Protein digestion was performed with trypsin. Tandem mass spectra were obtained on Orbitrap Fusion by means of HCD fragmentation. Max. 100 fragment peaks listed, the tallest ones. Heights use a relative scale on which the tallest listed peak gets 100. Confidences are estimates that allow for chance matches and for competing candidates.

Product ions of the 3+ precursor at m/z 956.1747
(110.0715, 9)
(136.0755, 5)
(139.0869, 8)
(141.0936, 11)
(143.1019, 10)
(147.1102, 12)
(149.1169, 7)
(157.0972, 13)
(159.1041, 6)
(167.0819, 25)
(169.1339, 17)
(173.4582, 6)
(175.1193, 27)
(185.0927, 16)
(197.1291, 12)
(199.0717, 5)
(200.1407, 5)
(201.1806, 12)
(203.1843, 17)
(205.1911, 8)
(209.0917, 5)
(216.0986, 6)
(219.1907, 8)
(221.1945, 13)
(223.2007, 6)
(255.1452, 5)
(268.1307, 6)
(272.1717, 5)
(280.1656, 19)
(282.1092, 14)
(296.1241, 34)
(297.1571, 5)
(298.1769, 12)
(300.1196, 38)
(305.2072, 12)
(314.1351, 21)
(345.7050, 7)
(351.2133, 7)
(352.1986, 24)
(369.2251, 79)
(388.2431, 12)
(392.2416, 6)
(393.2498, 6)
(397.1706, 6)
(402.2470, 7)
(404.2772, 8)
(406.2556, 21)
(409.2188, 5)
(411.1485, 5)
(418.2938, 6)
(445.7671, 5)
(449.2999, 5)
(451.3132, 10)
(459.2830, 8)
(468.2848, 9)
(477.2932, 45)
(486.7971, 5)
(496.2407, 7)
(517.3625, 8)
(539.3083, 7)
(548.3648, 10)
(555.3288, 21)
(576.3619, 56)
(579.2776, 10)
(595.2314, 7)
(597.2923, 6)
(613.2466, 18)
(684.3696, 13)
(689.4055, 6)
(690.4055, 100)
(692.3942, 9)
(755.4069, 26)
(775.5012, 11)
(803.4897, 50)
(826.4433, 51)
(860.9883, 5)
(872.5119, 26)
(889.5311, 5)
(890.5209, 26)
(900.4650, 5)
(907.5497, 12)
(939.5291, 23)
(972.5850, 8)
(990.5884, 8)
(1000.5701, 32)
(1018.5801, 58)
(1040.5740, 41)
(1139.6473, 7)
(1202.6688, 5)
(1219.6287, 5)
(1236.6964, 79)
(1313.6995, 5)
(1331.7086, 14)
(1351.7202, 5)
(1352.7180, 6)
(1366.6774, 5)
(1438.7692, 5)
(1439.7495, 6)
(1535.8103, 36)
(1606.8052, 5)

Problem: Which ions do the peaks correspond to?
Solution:
175.1193 → y1
272.1717 → y2
369.2251 → y3
468.2848 → y4
555.3288 → y5
684.3696 → y6
755.4069 → y7
826.4433 → y8
939.5291 → y9
1040.5740 → y10
1139.6473 → y11
1236.6964 → y12
1351.7202 → y13
1438.7692 → y14
1535.8103 → y15
406.2556 → b1
477.2932 → b2
576.3619 → b3
690.4055 → b4
803.4897 → b5
890.5209 → b6
1018.5801 → b7
1202.6688 → b9
1331.7086 → b10
255.1452 → y2-NH3
351.2133 → y3-H2O
352.1986 → y3-NH3
459.2830 → b2-H2O
872.5119 → b6-H2O
1000.5701 → b7-H2O
1313.6995 → b10-H2O
449.2999 → a2
548.3648 → a3
775.5012 → a5
990.5884 → a7
157.0972 → PS-CO internal
167.0819 → PS-H2O internal
169.1339 → PV-CO internal
185.0927 → PS internal
197.1291 → PV internal
216.0986 → SQ internal
280.1656 → PVT-H2O internal
282.1092 → PSD-H2O internal
296.1241 → PSE-H2O internal
298.1769 → PVT internal
300.1196 → PSD internal
314.1351 → PSE internal
397.1706 → PSDP internal
496.2407 → PSDPV internal
597.2923 → PSDPVT internal
613.2466 → PSEPSD internal
1352.7180 → y13+i

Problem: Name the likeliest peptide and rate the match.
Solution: (+304.21)-TAVNISQPSEPSDPVTIAAESVPPR - 99%